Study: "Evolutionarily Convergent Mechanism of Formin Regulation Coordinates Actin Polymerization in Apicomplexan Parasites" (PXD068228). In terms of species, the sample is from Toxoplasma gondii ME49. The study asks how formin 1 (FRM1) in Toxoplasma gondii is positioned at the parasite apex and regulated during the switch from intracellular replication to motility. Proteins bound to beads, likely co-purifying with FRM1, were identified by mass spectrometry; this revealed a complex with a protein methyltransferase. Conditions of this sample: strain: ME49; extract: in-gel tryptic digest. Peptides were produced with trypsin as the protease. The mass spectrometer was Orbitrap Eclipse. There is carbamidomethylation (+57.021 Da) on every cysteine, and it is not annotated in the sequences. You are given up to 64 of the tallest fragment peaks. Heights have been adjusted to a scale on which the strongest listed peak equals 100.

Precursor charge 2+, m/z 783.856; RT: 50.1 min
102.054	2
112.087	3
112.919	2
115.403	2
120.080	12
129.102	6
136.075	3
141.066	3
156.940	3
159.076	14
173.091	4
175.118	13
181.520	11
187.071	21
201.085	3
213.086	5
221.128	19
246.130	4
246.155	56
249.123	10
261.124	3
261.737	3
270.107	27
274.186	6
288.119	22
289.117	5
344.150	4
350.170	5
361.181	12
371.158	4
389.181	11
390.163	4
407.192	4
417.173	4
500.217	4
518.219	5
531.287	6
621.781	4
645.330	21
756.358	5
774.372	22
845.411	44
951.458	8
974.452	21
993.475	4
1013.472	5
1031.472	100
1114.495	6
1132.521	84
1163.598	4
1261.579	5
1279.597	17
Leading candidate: GETFTGEAENAVDAR
ID confidence: very high, 99%
Modified residues: none
Calculated monoisotopic mass: 1565.6958 Da
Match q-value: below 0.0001
Measured neutral mass: 1565.697 Da
What each peak is: 102.05 -> imm(E), 112.09 -> imm(R-NH3), 120.08 -> imm(F), 159.08 -> a2, 173.09 -> int EA-CO, 175.12 -> y1, 187.07 -> b2, 201.09 -> int EA, 221.13 -> int TF-CO, 246.16 -> y2, 249.12 -> int TF, 270.11 -> b3-H2O, 288.12 -> b3, 350.17 -> int TFT, 361.18 -> y3, 407.19 -> int TFTG, 417.17 -> b4-H2O, 518.22 -> b5-H2O, 531.29 -> y5, 645.33 -> y6, 756.36 -> y7-H2O, 774.37 -> y7, 845.41 -> y8, 974.45 -> y9, 1013.47 -> y10-H2O, 1031.47 -> y10, 1132.52 -> y11, 1261.58 -> y12-H2O, 1279.60 -> y12